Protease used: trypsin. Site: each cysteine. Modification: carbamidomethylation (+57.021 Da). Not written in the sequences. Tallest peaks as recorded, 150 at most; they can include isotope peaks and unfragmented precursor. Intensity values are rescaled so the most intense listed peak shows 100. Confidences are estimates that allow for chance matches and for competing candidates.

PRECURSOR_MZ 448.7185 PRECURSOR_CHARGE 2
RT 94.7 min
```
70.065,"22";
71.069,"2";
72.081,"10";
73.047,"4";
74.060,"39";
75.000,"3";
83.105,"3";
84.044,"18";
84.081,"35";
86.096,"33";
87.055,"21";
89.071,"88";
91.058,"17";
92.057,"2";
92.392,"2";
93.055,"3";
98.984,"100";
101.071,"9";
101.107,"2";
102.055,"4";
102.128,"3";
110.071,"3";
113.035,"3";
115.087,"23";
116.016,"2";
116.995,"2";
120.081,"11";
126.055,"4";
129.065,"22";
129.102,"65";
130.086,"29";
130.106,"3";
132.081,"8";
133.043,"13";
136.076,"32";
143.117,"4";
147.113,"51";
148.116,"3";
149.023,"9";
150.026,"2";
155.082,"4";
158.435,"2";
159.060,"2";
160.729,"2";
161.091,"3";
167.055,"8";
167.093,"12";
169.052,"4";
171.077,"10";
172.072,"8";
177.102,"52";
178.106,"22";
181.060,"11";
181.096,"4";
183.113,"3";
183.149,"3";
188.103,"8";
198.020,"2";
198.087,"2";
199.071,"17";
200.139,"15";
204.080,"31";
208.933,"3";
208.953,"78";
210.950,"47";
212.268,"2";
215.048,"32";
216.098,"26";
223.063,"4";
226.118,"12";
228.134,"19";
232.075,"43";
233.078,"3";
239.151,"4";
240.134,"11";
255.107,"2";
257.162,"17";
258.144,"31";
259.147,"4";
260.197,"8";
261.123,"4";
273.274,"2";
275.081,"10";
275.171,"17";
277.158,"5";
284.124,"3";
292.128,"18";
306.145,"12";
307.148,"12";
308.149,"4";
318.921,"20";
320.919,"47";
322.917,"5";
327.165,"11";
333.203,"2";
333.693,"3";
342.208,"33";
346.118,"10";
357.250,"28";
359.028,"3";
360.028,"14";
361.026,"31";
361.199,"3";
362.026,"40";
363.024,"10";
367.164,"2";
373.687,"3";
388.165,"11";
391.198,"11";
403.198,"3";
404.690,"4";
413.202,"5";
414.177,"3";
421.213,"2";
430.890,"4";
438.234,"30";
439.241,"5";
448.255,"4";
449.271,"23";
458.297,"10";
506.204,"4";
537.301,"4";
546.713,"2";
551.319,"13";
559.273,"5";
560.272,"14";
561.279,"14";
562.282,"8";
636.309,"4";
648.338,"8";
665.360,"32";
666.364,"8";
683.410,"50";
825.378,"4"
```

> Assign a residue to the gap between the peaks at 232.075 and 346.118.
The separation is 114.043, consistent with asparagine (N) at residue mass 114.043.

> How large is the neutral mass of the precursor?
895.422 Da, calculated as (m/z − 1.00728) × 2.

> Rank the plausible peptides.
ACNLYQK - 0.99

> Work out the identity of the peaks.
{"84.044": "Q-NH3 immonium", "84.081": "K-NH3 immonium", "86.096": "L/I immonium", "87.055": "N immonium", "101.071": "Q immonium", "101.107": "K immonium", "129.102": "y1-H2O", "130.086": "y1-NH3", "130.106": "y1-H2O 13C", "133.043": "C(cam) immonium", "136.076": "Y immonium", "147.113": "y1", "148.116": "y1 13C", "204.080": "a2", "232.075": "b2", "233.078": "b2 13C", "257.162": "y2-H2O", "258.144": "y2-NH3", "259.147": "y2-NH3 13C", "275.171": "y2", "346.118": "b3", "388.165": "CNL internal", "391.198": "NLY internal", "404.690": "y6-NH3++", "413.202": "y6++", "438.234": "y3", "439.241": "y3 13C", "551.319": "y4", "648.338": "y5-NH3", "665.360": "y5", "666.364": "y5 13C"}

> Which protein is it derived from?
N-acetyltransferase 8-like protein (HPKE_10980, A0A7G1HP29, Helicobacter pylori), residues 123 to 129; number of other genes with the same peptide: 39.

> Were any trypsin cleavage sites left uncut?
None were missed.

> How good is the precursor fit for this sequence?
A theoretical m/z of 448.7184 puts the error at +0.3 ppm.